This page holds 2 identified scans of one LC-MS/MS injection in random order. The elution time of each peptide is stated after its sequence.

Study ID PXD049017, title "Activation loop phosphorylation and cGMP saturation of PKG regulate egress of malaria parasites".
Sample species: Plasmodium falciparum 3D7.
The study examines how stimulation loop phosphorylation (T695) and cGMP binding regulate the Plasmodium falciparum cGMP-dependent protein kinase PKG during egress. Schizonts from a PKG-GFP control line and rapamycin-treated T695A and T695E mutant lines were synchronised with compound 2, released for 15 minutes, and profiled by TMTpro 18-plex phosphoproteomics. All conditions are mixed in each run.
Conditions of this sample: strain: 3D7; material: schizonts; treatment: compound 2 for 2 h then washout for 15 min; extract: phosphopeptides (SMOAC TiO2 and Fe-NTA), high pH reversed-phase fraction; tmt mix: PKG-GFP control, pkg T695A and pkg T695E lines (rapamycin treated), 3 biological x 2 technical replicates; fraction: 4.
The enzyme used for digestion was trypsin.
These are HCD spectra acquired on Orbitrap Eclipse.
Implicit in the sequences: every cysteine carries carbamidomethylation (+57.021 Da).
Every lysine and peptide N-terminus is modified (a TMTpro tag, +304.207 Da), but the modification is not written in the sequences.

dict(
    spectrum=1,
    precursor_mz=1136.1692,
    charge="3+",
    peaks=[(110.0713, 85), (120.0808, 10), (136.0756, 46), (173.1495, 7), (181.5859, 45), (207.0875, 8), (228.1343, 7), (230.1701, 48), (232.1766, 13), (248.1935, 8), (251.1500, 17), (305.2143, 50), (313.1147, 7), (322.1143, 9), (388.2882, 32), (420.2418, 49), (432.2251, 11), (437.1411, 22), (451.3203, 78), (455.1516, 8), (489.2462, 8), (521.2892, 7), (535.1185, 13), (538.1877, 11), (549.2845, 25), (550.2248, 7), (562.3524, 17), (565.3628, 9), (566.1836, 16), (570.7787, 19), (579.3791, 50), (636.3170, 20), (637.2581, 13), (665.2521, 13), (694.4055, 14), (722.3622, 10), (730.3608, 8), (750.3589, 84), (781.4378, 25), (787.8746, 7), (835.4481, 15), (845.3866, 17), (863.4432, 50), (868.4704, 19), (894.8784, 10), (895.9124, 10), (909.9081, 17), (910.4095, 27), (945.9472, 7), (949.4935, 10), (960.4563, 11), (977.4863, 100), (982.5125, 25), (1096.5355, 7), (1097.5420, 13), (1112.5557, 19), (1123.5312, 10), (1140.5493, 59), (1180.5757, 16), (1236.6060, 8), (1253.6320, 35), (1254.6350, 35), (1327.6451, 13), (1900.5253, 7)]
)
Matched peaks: 451.3203: y1 +K, 579.3791: y2 +Q, 694.4055: y3 +D, 781.4378: y4 +S, 868.4704: y5 +S, 982.5125: y6 +N, 1097.5420: y7 +D, 420.2418: b1 +D, 549.2845: b2 +E, 636.3170: b3 +S, 750.3589: b4 +N, 863.4432: b5 +L, 977.4863: b6 +N, 1140.5493: b7 +Y, 1253.6320: b8 +L, 562.3524: y2-17, 1180.5757: y8-64, 1327.6451: y9-64, 960.4563: b6-17, 1123.5312: b7-17, 1236.6060: b8-17, 730.3608: b10-98^2, 787.8746: b11-98^2, 845.3866: b12-98^2, 909.9081: b13-98^2, 521.2892: a2, 722.3622: a4, 835.4481: a5, 949.4935: a6, 1112.5557: a7, 228.1343: internal NL, 251.1500: internal LH, 535.1185: internal HS(ph)DD, 110.0713: immonium H, 120.0808: immonium F, 136.0756: immonium Y, 305.2143: intact tag, 910.4095: b13-98^2 13C, 1254.6350: b8 13C
Best hit: DESNLNYLHS(ph)DDEVFM(ox)DNSSDQK
How sure: confident, 99%
Alternatives: none
RT: 87.0 min

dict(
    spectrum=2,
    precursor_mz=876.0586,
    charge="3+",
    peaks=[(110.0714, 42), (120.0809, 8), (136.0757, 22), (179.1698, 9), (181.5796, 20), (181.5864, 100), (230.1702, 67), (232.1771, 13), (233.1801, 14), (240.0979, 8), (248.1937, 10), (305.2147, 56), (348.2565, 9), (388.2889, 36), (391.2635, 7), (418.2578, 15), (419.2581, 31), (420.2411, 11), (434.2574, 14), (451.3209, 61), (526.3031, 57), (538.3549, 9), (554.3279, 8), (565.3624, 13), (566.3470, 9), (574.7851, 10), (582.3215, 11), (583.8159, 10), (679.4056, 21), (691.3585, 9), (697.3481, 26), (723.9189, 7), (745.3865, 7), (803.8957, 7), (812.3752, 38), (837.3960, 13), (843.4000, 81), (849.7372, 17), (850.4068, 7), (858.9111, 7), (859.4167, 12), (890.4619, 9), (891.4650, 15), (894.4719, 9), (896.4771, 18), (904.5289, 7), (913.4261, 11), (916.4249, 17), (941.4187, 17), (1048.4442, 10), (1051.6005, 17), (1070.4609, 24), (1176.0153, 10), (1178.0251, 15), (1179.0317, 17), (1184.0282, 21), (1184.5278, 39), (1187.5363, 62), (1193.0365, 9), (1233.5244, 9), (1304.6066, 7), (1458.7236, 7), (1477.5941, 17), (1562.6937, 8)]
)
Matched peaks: 451.3209: y1 +K, 565.3624: y2 +N, 679.4056: y4 +GG, 418.2578: y5^2 +R, 419.2581: b1 +N, 582.3215: b2 +Y, 697.3481: b3 +D, 812.3752: b4 +D, 941.4187: b5 +E, 1070.4609: b6 +E, 1233.5244: b7 +Y, 1477.5941: b9 +ED, 904.5289: y6-98, 1051.6005: y7-98, 526.3031: y7-98^2, 583.8159: y8-98^2, 1458.7236: y10-98, 858.9111: y12-98^2, 916.4249: y13-98^2, 391.2635: a1, 554.3279: a2, 913.4261: a5, 843.4000: precursor-98^3, 120.0809: immonium F, 136.0757: immonium Y, 305.2147: intact tag, 859.4167: y12-98^2 13C
Best hit: NYDDEEYEDFS(ph)RGGNK
How sure: confident, 99%
Alternatives: none
RT: 63.3 min